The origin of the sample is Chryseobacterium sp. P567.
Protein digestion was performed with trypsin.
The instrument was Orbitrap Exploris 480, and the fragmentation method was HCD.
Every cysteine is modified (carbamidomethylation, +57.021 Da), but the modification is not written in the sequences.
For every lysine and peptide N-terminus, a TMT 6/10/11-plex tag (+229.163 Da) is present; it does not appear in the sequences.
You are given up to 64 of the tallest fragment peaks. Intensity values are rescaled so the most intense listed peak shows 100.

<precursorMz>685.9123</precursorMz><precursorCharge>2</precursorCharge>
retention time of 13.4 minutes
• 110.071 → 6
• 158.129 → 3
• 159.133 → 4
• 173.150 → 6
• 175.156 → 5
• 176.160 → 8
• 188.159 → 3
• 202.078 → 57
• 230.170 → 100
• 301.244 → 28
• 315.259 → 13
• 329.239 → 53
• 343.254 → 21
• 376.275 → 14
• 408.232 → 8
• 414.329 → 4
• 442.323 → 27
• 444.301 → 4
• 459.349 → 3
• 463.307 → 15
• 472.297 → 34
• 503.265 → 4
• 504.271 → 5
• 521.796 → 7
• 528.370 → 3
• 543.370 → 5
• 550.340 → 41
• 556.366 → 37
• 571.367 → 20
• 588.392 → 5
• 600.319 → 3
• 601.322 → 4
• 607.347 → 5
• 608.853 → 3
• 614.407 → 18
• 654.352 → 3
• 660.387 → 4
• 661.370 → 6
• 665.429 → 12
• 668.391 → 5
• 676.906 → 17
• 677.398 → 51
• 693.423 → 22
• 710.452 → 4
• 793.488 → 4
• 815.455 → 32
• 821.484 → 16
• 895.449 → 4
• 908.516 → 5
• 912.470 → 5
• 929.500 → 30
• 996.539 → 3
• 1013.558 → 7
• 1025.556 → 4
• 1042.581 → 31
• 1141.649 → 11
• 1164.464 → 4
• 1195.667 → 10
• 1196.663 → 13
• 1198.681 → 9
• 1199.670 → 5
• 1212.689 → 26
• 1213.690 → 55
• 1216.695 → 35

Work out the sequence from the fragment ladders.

A precursor at m/z 685.9123 with charge 2+ means a neutral mass of 1369.810 Da.

y series, C-terminal end first, starting from the mass of water plus a proton (19.018):
y1 376.275: +357.257 = K(+229.16)
y2 463.307: +87.032 = S
y3 550.340: +87.033 = S
y5 815.455: +265.115 = possibly H + Q
y6 929.500: +114.045 = N
y7 1042.581: +113.081 = L/I
From the last y ion to the intact peptide (MH+): 328.24 = V with the terminal +229.16

b ladder from the N-terminus, baseline proton = 1.007:
b1 329.239: +328.232 = V with the terminal +229.16
b2 442.323: +113.084 = L/I
b3 556.366: +114.043 = N
b4 693.423: +137.057 = H
b5 821.484: +128.061 = Q
b6 908.516: +87.032 = S
What remains between the final b ion and the whole peptide (MH+, less water)? 444.29 = possibly K(+229.16) + S

The peptide that matches is VLNHQSSK, with a calculated mass of 1369.808 Da. The steps do not tell L from I, so the letters chosen there are not shown by the ladders.

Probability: 0.99
Annotation:
| m/z | ion |
|---|---|
| 110.071 | immonium H |
| 230.170 | intact tag |
| 301.244 | a(1) |
| 329.239 | b(1) |
| 376.275 | y(1) |
| 408.232 | y(5)(2+) |
| 414.329 | a(2) |
| 442.323 | b(2) |
| 463.307 | y(2) |
| 521.796 | y(7)(2+) |
| 528.370 | a(3) |
| 550.340 | y(3) |
| 556.366 | b(3) |
| 660.387 | y(4)-H2O |
| 661.370 | y(4)-NH3 |
| 665.429 | a(4) |
| 676.906 | parent-H2O(2+) |
| 677.398 | parent-NH3(2+) |
| 693.423 | b(4) |
| 793.488 | a(5) |
| 815.455 | y(5) |
| 821.484 | b(5) |
| 908.516 | b(6) |
| 912.470 | y(6)-NH3 |
| 929.500 | y(6) |
| 1025.556 | y(7)-NH3 |
| 1042.581 | y(7) |